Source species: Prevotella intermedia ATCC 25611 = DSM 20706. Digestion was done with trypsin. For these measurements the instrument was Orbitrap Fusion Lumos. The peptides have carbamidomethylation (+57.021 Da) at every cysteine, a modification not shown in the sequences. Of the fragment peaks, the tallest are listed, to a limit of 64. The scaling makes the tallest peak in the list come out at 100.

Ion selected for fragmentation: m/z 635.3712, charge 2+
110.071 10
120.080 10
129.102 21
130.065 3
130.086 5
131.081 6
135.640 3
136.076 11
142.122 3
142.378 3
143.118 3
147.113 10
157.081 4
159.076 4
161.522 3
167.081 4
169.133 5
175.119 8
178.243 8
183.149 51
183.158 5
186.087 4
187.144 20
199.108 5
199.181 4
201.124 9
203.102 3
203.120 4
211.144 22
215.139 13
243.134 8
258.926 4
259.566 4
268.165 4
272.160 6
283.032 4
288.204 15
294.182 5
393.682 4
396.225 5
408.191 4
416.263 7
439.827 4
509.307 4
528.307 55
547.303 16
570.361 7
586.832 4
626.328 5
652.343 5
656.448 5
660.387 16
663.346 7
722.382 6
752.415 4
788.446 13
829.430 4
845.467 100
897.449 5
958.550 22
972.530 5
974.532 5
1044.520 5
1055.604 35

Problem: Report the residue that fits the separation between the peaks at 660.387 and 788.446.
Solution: It works out to 128.059, which fits glutamine (Q) (residue mass 128.059).

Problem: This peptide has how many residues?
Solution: 12 residues.

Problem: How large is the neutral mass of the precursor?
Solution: By the relation M = (m/z − 1.00728) × 2, M is 1268.728 Da.

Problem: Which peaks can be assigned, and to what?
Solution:
* 175.12 = y1+
* 288.20 = y2+
* 416.26 = y4+
* 547.30 = y5+
* 660.39 = y6+
* 788.45 = y7+
* 845.47 = y8+
* 958.55 = y9+
* 1055.60 = y10+
* 528.31 = y10++
* 215.14 = b2+
* 294.18 = b3-H2O+
* 187.14 = a2+
* 183.15 = int. PI-CO
* 186.09 = int. GQ
* 199.11 = int. TP
* 211.14 = int. PI
* 268.17 = int. PIG
* 396.23 = int. PIGQ
* 509.31 = int. PIGQL

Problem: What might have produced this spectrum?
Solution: LTPIGQLMAGLR [almost certain]

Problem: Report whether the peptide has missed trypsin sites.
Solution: Zero missed sites.

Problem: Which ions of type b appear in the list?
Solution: b2.